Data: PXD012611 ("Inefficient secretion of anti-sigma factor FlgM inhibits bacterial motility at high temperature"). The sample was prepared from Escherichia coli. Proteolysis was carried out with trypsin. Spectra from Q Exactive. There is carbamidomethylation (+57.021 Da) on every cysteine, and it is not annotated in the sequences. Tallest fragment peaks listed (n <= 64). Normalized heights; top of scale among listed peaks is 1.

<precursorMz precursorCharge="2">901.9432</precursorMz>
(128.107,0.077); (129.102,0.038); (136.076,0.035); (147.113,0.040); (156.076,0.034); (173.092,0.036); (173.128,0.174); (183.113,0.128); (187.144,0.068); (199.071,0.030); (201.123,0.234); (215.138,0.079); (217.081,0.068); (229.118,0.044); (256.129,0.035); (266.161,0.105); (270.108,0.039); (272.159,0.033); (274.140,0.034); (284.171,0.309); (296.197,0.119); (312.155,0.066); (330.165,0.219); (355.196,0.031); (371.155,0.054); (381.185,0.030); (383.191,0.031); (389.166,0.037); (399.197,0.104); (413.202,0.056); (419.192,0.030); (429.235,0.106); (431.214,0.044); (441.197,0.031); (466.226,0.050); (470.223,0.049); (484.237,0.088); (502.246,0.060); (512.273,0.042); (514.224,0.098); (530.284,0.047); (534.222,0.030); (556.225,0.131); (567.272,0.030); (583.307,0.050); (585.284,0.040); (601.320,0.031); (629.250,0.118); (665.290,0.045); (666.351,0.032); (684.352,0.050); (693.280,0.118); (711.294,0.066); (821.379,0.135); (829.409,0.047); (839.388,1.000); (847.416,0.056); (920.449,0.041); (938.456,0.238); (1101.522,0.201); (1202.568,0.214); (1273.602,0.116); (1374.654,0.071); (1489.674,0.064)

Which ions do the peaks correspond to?
147.113 y1 +K, 284.171 y2 +H, 399.197 y3 +D, 514.224 y4 +D, 629.250 y5 +D, 839.388 y7 +PI, 938.456 y8 +V, 1101.522 y9 +Y, 1202.568 y10 +T, 1273.602 y11 +A, 1374.654 y12 +T, 1489.674 y13 +D, 201.123 b2 +VT, 429.235 b4 +LD, 530.284 b5 +T, 601.320 b6 +A, 129.102 y1-H2O, 266.161 y2-H2O, 381.185 y3-H2O, 821.379 y7-H2O, 920.449 y8-H2O, 183.113 b2-H2O, 296.197 b3-H2O, 512.273 b5-H2O, 583.307 b6-H2O, 684.352 b7-H2O, 847.416 b8-H2O, 173.128 a2, 173.092 TA internal, 187.144 TL-CO internal, 199.071 DT-H2O internal, 215.138 TL internal, 217.081 DT internal, 229.118 LD internal, 256.129 TAT-H2O internal, 274.140 TAT internal, 312.155 TLD-H2O internal, 330.165 TLD internal, 389.166 DTAT internal, 431.214 TLDT internal, 441.197 PIDD internal, 556.225 PIDDD internal, 693.280 PIDDDH internal, 136.076 immonium Y

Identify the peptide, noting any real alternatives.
{"VTLDTATYVPIDDDHK": "99%"}